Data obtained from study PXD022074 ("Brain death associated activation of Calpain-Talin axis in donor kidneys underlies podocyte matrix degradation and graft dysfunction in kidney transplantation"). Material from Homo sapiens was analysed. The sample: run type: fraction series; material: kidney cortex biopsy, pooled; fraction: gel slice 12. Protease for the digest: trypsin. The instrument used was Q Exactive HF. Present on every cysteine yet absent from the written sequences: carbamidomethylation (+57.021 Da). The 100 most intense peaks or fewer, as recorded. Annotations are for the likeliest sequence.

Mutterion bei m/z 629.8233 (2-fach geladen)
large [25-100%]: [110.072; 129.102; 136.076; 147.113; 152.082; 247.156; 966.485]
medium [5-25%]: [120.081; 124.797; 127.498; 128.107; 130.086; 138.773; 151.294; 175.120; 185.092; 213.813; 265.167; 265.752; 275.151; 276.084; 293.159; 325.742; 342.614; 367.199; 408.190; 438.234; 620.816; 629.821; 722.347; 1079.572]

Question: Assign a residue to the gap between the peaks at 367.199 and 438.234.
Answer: The spacing of 71.035 matches alanine (A), whose residue mass is 71.037.

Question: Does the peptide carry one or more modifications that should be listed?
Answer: Yes, this peptide carries acetylation on the N-terminus.

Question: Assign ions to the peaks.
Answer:
m/z 147.113: y1
m/z 367.199: y3
m/z 438.234: y4
m/z 966.485: y9
m/z 1079.572: y10
m/z 293.159: b2
m/z 408.190: b3
m/z 722.347: b6
m/z 129.102: y1-H2O
m/z 130.086: y1-NH3
m/z 275.151: b2-H2O
m/z 152.082: a1
m/z 265.167: a2
m/z 620.816: p-H2O(2+)
m/z 629.821: p(2+)
m/z 110.072: imm(H)
m/z 136.076: imm(Y)

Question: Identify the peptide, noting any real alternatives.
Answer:
- [Acetyl]-HLDLSNVAGYK (confidence 0.85)
- something unlisted (confidence 0.15)

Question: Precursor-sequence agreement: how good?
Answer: The error is -2.6 ppm relative to the theoretical m/z of 629.8250.

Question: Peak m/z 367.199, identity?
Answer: m/z 367.199 is labelled y3, which refers to the last 3 residues (GYK), charge 1+.

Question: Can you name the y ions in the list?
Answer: y1, y3, y4, y9 and y10.